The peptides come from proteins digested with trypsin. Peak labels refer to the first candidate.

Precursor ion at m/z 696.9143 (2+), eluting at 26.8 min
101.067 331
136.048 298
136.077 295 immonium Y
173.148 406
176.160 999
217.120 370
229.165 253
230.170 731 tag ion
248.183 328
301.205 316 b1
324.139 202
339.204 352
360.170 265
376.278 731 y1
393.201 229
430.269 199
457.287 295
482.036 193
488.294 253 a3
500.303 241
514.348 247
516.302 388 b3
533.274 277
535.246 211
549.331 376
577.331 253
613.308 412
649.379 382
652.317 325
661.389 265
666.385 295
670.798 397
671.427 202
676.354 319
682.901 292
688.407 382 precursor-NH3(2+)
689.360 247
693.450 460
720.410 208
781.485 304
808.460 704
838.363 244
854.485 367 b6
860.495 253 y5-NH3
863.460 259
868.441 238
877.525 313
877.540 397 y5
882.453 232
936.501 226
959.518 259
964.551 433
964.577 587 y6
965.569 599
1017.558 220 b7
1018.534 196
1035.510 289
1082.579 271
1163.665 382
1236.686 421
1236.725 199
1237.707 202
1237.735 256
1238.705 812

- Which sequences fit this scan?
  #1 [TMT6plex]-AQSPQLYK[TMT6plex] 0.95

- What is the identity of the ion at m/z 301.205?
  That's b1 at m/z 301.205, in other words the first residue (A), charge 1+.

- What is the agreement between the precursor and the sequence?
  Calc. m/z 696.9162, error -2.7 ppm.